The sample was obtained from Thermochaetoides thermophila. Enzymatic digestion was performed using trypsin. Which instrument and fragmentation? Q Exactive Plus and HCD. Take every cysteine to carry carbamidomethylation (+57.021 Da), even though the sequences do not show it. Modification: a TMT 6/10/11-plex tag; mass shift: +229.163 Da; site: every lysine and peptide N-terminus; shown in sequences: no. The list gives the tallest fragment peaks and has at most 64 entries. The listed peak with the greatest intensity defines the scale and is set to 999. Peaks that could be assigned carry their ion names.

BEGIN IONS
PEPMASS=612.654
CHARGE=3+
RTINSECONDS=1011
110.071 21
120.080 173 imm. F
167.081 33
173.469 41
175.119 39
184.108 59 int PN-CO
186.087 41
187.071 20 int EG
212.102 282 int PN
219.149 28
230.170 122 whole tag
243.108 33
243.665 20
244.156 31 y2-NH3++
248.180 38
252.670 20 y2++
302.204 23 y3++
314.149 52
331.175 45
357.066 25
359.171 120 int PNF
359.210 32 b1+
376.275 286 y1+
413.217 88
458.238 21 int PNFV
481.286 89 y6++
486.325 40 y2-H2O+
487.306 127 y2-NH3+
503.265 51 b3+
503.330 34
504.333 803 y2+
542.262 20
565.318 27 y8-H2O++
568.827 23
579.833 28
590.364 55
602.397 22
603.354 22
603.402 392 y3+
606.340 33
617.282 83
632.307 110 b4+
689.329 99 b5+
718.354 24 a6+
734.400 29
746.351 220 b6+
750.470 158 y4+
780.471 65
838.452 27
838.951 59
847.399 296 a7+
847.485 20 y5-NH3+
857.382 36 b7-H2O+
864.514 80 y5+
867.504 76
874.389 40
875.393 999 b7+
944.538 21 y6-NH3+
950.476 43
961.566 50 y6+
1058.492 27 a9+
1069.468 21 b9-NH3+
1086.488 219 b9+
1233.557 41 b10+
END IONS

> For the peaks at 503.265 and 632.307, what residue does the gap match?
The residue matching the gap of 129.042 is glutamate (E), residue mass 129.043.

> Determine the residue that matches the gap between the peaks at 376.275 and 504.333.
The residue matching the gap of 128.058 is glutamine (Q), residue mass 128.059.

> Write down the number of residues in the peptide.
The peptide is 13 residues long.

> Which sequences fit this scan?
  EGSEGGEPNFVQK (0.99)

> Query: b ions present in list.
b1, b3, b4, b5, b6, b7, b9 and b10.

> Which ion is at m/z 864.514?
Identity of m/z 864.514: y5+ - the last 5 residues (NFVQK), charge 1+.

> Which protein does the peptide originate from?
aspartyl aminopeptidase (CTHT_0070450, G0SHL4, Chaetomium thermophilum), residues 135 to 147.